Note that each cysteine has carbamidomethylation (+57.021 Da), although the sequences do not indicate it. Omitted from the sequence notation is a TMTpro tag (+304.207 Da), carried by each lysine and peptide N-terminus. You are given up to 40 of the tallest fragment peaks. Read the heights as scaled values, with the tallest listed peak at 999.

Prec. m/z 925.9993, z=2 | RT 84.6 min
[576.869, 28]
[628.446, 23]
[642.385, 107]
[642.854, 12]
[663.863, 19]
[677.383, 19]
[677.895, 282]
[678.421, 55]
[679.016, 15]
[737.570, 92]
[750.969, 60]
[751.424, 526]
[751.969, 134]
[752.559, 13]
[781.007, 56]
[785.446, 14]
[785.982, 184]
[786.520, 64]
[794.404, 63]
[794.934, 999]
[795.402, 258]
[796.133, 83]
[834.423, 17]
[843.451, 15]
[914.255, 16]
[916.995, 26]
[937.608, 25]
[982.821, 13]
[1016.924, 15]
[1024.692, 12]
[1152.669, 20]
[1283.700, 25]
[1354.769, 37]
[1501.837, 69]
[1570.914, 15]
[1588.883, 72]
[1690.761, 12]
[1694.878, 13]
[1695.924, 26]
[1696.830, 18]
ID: KAETNMAFSPF (98%)
PTMs: only the fixed ones; Chemical formula: C72[13C]14H133N15[15N]4O23S; Error: -2.9 ppm; Explained intensity: 63%; Cleavages seen: 7 of 10; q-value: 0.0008; Observed mass: 1849.984 Da; Termini: one end was not made by the enzyme
Annotation: 576.869 [b(5)++] | 642.385 [b(6)++] | 677.895 [b(7)++] | 751.424 [b(8)++] | 794.934 [b(9)++] | 843.451 [b(10)++] | 916.995 [p-H2O++] | 937.608 [b(3)+] | 1152.669 [b(5)+] | 1283.700 [b(6)+] | 1354.769 [b(7)+] | 1501.837 [b(8)+] | 1570.914 [b(9)-H2O+] | 1588.883 [b(9)+]

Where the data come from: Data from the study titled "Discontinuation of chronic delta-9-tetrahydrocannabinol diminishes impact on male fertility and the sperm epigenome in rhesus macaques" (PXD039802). The analysed material came from Macaca mulatta. The sample: run type: fraction series; material: seminal fluid; mixed conditions: pre-THC, moderate THC, heavy THC and post-discontinuation samples plus pooled reference. Enzyme used for proteolysis: trypsin. Which instrument? Orbitrap Fusion.